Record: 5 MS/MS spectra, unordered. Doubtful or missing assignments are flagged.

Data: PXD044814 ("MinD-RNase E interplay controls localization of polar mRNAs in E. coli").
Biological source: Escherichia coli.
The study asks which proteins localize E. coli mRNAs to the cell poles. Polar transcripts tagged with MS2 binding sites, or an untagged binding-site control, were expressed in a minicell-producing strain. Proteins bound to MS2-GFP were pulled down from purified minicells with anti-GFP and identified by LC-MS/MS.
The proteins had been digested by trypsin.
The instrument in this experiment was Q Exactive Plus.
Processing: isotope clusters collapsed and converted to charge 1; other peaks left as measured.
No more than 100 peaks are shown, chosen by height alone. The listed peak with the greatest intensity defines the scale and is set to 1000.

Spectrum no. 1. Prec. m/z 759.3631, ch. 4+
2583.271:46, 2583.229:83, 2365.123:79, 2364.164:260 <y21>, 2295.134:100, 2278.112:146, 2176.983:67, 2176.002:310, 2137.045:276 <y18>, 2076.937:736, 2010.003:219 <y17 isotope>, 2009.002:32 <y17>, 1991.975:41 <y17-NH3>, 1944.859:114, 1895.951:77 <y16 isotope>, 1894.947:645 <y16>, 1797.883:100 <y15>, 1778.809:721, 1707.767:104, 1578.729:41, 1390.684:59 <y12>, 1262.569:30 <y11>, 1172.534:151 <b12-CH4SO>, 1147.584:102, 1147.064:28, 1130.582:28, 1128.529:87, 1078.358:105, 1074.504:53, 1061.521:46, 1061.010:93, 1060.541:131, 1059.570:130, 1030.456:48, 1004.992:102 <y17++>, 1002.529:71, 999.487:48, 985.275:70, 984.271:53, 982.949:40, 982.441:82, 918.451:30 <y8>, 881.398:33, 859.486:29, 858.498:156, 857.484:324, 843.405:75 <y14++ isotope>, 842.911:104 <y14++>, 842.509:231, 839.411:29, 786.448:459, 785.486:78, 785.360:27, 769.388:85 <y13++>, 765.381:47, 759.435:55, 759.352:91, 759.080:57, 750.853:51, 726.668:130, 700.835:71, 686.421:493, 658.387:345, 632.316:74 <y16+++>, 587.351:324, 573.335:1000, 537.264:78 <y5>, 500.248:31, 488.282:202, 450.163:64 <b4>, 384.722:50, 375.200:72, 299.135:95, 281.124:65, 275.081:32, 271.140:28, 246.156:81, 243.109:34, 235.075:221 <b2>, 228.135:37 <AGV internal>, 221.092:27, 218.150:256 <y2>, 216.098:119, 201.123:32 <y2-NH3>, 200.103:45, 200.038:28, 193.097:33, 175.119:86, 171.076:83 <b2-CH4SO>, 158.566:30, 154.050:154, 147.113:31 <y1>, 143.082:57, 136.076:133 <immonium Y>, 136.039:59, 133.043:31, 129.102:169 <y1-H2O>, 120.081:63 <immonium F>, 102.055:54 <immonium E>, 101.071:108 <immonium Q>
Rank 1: SM(ox)NTGYAGVQNPLFFKENTHMLFGDAK selected as M+1
Conf.: 0.99
Monoisotopic mass: 3032.4161 Da
Share of listed intensity explained: 29%
From protein: NAD(P) transhydrogenase subunit beta (pntB, P0AB69)
Residues: 426-452
Residues the ladder does not order: S1-M2, N3-T4, G5-Y6, A7-V9, E17-T19, H20-L22, F23-D25

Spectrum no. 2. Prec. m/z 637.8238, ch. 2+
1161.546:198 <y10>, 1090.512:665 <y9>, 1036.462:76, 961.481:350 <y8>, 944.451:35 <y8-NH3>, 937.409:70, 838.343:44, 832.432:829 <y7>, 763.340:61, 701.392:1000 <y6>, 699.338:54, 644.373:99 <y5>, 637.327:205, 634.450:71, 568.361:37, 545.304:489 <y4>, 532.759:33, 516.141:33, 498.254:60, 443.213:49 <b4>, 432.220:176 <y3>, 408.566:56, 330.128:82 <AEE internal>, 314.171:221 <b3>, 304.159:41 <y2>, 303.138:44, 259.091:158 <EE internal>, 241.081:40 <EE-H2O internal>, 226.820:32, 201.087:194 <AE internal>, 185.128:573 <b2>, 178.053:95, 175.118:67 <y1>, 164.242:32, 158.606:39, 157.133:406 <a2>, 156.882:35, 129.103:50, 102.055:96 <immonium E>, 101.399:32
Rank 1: LAEEMGVLQER
Conf.: 0.99
Monoisotopic mass: 1273.6336 Da
Precursor error: -0.5 ppm
Share of listed intensity explained: 83%
From protein: ATP synthase subunit beta (atpD, P0ABB6)
Residues: 272-282
Residues the ladder does not order: none

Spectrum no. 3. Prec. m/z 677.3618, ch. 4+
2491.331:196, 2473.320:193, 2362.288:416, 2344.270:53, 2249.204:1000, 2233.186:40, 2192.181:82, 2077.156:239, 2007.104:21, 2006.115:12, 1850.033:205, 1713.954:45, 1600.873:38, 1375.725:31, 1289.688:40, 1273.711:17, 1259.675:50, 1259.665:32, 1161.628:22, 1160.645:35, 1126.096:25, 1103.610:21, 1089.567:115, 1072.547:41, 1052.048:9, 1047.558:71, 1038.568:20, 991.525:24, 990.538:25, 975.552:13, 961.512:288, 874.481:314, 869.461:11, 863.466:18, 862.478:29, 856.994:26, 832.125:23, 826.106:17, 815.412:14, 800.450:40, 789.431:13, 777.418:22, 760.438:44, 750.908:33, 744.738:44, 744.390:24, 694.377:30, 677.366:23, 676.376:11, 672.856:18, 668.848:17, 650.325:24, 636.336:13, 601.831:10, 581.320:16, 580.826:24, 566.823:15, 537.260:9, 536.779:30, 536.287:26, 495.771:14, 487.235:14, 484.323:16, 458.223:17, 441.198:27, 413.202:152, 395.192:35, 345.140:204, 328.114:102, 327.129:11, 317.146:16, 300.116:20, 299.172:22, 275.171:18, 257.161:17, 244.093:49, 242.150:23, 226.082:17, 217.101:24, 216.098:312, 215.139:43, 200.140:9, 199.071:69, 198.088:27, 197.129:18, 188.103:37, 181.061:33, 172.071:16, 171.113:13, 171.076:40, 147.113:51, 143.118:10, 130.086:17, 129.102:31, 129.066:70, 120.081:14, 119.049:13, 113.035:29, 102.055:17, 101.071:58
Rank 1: unknown

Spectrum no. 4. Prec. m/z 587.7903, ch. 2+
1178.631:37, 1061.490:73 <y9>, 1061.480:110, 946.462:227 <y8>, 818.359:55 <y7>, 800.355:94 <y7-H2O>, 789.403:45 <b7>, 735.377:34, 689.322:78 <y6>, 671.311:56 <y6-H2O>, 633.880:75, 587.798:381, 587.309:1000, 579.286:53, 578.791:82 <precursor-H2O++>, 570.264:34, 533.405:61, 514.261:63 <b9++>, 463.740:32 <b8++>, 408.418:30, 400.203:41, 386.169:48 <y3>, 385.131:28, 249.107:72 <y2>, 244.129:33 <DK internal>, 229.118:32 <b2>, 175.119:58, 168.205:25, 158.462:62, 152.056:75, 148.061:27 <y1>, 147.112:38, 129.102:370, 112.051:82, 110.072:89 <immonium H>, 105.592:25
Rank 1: IDKEGVFHTE
Conf.: 0.99
Monoisotopic mass: 1173.5666 Da
Precursor error: -0.5 ppm
Share of listed intensity explained: 30%
From protein: 6-phosphogluconate dehydrogenase, decarboxylating (gnd, P00350)
Residues: 456-465
Residues the ladder does not order: G5-F7

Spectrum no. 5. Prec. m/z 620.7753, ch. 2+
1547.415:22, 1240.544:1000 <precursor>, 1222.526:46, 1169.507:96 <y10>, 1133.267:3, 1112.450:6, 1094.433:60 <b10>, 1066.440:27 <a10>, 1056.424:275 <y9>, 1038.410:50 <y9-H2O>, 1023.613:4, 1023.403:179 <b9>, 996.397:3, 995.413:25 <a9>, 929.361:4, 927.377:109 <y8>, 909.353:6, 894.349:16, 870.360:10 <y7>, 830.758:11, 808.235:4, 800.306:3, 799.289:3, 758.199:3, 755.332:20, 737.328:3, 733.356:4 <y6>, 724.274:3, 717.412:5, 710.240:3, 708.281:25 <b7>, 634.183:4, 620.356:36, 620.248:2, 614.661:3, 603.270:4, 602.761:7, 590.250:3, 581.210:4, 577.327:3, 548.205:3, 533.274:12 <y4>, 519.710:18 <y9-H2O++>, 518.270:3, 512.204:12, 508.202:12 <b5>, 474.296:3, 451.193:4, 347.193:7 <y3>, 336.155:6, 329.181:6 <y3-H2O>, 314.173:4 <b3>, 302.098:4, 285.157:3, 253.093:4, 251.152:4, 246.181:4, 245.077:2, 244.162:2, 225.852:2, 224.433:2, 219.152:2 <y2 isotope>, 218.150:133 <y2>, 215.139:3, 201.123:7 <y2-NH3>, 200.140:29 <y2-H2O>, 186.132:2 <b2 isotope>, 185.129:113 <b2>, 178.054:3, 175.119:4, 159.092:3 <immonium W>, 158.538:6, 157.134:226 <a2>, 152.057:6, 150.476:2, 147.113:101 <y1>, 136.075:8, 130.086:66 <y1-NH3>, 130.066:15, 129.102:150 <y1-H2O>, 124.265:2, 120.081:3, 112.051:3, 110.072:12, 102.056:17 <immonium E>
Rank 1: ALEGDAEWEAK with a sodium ion in place of a proton (+21.982 Da); the site is not settled
Conf.: 0.90
From protein: Elongation factor Tu (tufA, P0A6N3)
Residues: 178-188